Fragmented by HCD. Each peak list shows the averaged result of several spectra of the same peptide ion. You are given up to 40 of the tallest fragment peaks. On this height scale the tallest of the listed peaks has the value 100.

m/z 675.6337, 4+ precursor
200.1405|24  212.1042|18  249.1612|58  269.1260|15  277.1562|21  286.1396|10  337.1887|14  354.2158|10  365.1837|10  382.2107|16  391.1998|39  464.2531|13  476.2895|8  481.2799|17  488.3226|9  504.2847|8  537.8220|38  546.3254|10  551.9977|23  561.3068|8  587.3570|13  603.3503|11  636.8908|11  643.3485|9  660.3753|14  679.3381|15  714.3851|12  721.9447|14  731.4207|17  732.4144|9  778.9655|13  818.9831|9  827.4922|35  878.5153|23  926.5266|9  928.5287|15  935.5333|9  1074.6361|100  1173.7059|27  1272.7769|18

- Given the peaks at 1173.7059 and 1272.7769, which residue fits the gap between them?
  Gap: 99.0710 | Match: valine (V) | Residue mass: 99.0684

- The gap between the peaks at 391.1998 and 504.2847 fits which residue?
  A gap of 113.0849 fits leucine or isoleucine (L/I), residue mass 113.0841.

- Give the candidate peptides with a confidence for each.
  YINIGVAVDTPNGLVVPVFKDVNKK, 99%

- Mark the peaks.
  PN internal at 212.1042, a2 at 249.1612, PNG internal at 269.1260, b2 at 277.1562, AVD internal at 286.1396, PNGL internal at 382.2107, b3 at 391.1998, a4 at 476.2895, PNGLV internal at 481.2799, y4 at 488.3226, b4 at 504.2847, y9^2+ at 537.8220, y15^3+ at 551.9977, b5 at 561.3068, y10^2+ at 587.3570, y5 at 603.3503, y11^2+ at 636.8908, b6-NH3 at 643.3485, b6 at 660.3753, b7-NH3 at 714.3851, y13^2+ at 721.9447, y14^2+ at 778.9655, y15-NH3^2+ at 818.9831, y15^2+ at 827.4922, y7 at 878.5153, y17-H2O^2+ at 926.5266, y17^2+ at 935.5333, y9 at 1074.6361, y10 at 1173.7059, y11 at 1272.7769

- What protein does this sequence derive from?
  Dihydrolipoyllysine-residue acetyltransferase component of pyruvate dehydrogenase complex (aceF, P06959), residues 493 to 517.

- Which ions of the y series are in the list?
  y4, y5, y7, y9, y10, y11, y13, y14, y15 and y17.

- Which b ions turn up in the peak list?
  b2, b3, b4, b5 and b6.

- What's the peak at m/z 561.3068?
  That peak, m/z 561.3068, is b5: the first 5 residues (YINIG), charge 1+.